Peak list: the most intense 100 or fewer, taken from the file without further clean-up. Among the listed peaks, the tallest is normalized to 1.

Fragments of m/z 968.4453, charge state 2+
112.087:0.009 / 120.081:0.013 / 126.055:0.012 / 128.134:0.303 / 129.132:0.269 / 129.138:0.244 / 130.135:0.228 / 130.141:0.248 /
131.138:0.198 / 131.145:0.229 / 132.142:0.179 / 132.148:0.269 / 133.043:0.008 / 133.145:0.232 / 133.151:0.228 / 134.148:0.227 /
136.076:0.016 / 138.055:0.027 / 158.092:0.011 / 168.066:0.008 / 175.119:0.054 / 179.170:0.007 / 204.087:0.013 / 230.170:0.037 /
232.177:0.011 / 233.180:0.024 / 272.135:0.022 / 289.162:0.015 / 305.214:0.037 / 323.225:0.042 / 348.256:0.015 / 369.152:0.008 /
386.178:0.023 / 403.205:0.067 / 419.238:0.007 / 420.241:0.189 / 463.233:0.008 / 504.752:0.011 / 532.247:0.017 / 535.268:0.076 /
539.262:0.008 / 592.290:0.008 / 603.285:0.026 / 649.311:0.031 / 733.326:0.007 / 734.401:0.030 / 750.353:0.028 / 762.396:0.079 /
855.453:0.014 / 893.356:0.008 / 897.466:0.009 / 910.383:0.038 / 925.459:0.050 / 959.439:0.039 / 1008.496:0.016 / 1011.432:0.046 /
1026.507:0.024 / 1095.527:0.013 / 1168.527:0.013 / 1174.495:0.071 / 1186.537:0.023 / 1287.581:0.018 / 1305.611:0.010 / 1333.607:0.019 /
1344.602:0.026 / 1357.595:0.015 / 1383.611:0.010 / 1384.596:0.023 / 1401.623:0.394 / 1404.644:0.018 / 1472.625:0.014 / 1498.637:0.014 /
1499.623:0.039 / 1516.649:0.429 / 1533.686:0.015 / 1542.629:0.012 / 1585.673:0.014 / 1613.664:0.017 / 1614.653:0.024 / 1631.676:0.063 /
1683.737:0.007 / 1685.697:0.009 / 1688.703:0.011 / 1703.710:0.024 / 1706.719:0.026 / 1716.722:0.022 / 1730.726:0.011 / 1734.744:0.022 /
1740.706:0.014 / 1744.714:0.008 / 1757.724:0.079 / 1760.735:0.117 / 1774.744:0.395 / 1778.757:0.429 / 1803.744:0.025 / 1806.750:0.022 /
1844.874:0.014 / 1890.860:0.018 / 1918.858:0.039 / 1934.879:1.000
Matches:
  [TMTpro]-N[Deamidated]DGGIYTC[Carbamidomethyl]FAENNR (prob. 99%)
Modified residues: a TMTpro tag on the N-terminus, deamidation on N1 and carbamidomethylation on C8 | Formula: C75[13C]7H123N21[15N]2O29S | Calculated mass: 1934.8753 Da | Explained intensity: 65% | Bonds covered: 13 of 13 | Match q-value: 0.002 | From protein: Contactin-1 (Cntn1, Q63198) | Organism: Rattus norvegicus | Order taken from the database: none
Fragment assignments: immonium R-NH3 at 112.09; immonium F at 120.08; tag reporter at 128.13; tag reporter at 129.13; tag reporter at 129.14; tag reporter at 130.14; tag reporter at 130.14; tag reporter at 131.14; tag reporter at 131.15; tag reporter at 132.14; tag reporter at 132.15; immonium C(cam) at 133.04; tag reporter at 133.15; tag reporter at 133.15; tag reporter at 134.15; immonium Y at 136.08; y1-NH3 at 158.09; y1 at 175.12; y2-NH3 at 272.14; y2 at 289.16; cleaved tag at 305.21; y3-NH3 at 386.18; y3 at 403.21; b1 at 420.24; y4 at 532.25; b2 at 535.27; b3 at 592.29; y5 at 603.29; b4 at 649.31; y6-NH3 at 733.33; a5 at 734.40; y6 at 750.35; b5 at 762.40; y7-NH3 at 893.36; a6 at 897.47; y7 at 910.38; b6 at 925.46; p-H2O^2+ at 959.44; b7-H2O at 1008.50; y8 at 1011.43; b7 at 1026.51; b8-H2O at 1168.53; y9 at 1174.50; b8 at 1186.54; y10 at 1287.58; a9 at 1305.61; b9 at 1333.61; y11 at 1344.60; y12-H2O at 1383.61; y12-NH3 at 1384.60; y12 at 1401.62; b10 at 1404.64; y13-H2O at 1498.64; y13-NH3 at 1499.62; y13 at 1516.65; b11 at 1533.69

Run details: Biological source: Rattus norvegicus. Recorded for this sample: material: hippocampus; time: aged (70 weeks old at start); tmt mix: ethanol gavage and water gavage rats; fraction: 13. Proteins were digested with trypsin. Data acquired on Q Exactive HF.